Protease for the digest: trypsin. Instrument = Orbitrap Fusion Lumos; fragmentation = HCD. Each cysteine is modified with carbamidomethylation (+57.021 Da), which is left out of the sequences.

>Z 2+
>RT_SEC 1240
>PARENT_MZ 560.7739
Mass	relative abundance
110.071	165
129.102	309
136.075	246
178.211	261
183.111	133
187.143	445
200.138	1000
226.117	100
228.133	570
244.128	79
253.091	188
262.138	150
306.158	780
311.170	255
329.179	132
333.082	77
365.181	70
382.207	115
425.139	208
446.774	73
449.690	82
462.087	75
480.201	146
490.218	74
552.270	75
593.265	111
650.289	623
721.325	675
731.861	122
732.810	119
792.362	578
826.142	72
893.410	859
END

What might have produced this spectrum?
- NLTAAGTADMR | 99%

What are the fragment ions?
ion	m/z
a2	200.138
int. TAA-H2O	226.117
b2	228.133
int. TAA	244.128
y2	306.158
b3-H2O	311.170
b3	329.179
b4-H2O	382.207
y5	593.265
y6	650.289
y7	721.325
y8	792.362
y9	893.410

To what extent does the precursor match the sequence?
theoretical_mz=560.7744; error=-0.9 ppm.

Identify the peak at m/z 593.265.
The m/z 593.265 peak is y5, meaning the last 5 residues (TADMR), charge 1+.